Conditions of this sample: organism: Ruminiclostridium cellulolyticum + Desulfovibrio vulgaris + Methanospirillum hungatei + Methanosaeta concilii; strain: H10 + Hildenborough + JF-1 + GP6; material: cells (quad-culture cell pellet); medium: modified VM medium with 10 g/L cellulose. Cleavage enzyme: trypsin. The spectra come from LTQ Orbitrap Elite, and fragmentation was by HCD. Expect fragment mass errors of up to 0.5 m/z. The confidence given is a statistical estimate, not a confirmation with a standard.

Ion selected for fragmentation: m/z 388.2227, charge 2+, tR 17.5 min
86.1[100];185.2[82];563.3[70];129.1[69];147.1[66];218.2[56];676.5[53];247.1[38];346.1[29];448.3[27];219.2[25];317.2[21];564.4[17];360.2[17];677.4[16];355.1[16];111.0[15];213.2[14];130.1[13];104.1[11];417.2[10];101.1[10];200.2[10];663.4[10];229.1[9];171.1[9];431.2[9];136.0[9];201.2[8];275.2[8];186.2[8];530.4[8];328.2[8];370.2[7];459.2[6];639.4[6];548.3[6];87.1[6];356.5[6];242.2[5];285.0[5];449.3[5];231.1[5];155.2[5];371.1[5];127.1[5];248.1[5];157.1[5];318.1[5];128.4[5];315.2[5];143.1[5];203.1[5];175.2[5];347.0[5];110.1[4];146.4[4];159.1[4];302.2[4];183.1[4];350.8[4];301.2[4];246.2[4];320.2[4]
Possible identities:
1) VLDMVAK [confident]
Calculated mass: 774.4310 Da
Measured neutral mass: 774.431 Da
Residues whose order the peaks leave open: none
Explained peaks: immonium L/I 86.1; immonium M 104.1; y(1)-H2O 129.1; y(1) 147.1; a(2) 185.2; y(2)-H2O 200.2; b(2) 213.2; y(2) 218.2; y(3) 317.2; b(3) 328.2; y(4)-NH3 or a(4) 431.2; y(4) 448.3; y(4) iso1 449.3; b(4) 459.2; y(5) 563.3; y(5) iso1 564.4; y(6) 676.5; y(6) iso1 677.4